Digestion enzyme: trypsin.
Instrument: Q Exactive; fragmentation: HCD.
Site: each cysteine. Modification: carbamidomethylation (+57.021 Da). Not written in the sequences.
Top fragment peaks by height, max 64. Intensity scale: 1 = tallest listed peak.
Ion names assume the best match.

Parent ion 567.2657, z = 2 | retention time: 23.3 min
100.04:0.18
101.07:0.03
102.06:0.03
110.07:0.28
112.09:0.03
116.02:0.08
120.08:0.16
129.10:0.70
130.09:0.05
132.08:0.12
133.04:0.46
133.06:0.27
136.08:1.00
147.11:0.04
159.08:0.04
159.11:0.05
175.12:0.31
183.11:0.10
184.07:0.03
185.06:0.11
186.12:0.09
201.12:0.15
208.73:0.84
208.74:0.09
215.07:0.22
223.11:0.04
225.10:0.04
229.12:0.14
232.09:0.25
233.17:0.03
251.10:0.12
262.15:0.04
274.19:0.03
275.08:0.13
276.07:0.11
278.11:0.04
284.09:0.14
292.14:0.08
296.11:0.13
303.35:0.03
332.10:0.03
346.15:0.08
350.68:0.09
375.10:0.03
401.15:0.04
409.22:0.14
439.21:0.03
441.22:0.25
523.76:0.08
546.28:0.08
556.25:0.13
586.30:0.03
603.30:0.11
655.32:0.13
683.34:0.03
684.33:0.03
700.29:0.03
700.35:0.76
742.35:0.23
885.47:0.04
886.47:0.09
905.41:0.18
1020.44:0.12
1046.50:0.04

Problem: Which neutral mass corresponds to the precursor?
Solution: 1132.517 Da = 2 × (m/z − 1.00728).

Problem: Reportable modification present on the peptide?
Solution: Nope.

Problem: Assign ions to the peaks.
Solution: immonium E at 102.06, immonium H at 110.07, immonium R-NH3 at 112.09, immonium Y at 136.08, y1 at 175.12, a2 at 201.12, b2 at 229.12, y3 at 441.22, y4 at 556.25, y5 at 655.32, y6 at 742.35, y7 at 905.41, y8 at 1020.44

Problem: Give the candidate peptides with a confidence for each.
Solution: LDYSVDHER - 99%

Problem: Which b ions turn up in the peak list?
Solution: b2.

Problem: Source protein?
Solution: Peptidase_M3 domain-containing protein (A0A1I8IUL6), residues 374 to 382 (shared; other genes: 8).

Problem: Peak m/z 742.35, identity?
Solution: m/z 742.35: y6, the last 6 residues (SVDHER), charge 1+.